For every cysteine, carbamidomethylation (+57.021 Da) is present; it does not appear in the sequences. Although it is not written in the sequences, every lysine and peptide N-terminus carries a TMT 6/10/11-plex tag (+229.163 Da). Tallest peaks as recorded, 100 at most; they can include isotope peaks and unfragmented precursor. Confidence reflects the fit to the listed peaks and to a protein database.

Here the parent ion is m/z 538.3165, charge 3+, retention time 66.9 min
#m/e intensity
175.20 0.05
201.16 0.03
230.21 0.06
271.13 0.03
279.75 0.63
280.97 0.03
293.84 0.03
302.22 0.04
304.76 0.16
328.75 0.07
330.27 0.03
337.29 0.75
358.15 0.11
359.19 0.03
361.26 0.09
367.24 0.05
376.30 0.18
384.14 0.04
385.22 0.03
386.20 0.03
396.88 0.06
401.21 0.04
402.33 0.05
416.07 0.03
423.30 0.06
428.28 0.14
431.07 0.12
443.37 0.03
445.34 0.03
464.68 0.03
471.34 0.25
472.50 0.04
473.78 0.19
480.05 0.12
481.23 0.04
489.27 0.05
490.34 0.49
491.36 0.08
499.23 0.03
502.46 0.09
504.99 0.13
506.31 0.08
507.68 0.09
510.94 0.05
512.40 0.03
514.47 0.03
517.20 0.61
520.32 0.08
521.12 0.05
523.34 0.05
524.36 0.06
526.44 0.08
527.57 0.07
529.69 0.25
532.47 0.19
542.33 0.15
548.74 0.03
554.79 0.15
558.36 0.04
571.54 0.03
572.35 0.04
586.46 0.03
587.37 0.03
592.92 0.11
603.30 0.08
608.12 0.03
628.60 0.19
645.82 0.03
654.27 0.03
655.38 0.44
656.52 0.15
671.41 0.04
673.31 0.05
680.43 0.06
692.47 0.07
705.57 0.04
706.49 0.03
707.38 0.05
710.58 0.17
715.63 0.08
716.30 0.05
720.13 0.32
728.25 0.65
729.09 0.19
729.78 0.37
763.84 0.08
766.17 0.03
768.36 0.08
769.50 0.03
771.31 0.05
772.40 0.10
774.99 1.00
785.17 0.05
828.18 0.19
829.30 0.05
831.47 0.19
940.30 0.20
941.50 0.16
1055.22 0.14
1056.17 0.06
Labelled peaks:
mz,ion
175.20,y1 +R
445.34,y3 +NR
558.36,y4 +I
279.75,y4^2+
673.31,y5 +D
337.29,y5^2+
423.30,y7^2+ +GD
480.05,y8^2+ +I
628.60,y11^2+ +LAI
358.15,b1 +Q
542.33,b3 +LA
655.38,b4 +I
768.36,b5 +I
720.13,b11^2+
428.28,y3-NH3
524.36,b3-H2O
330.27,a1
443.37,a2
532.47,prec-H2O^3+
359.19,b1 isotope
656.52,b4 isotope
769.50,b5 isotope
Candidate: QLAIIGDDINRR (prob. 99%)
Formula: C66[13C]4H122N21[15N]O21 | Calculated monoisotopic mass: 1611.9259 Da | Precursor error: +1.1 ppm | Matched intensity: 29% | Cleavages seen: 8 of 11 | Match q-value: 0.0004 | Protein: Bcl-2 homologous antagonist/killer (BAK1, Q16611)

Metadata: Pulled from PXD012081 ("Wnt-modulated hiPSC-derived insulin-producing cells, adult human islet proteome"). Sample: Homo sapiens. Protein cleavage by trypsin. The measurements used Orbitrap Fusion as the mass spectrometer and CID for fragmentation. Fragments were measured at unit resolution, so match them within 0.5 m/z.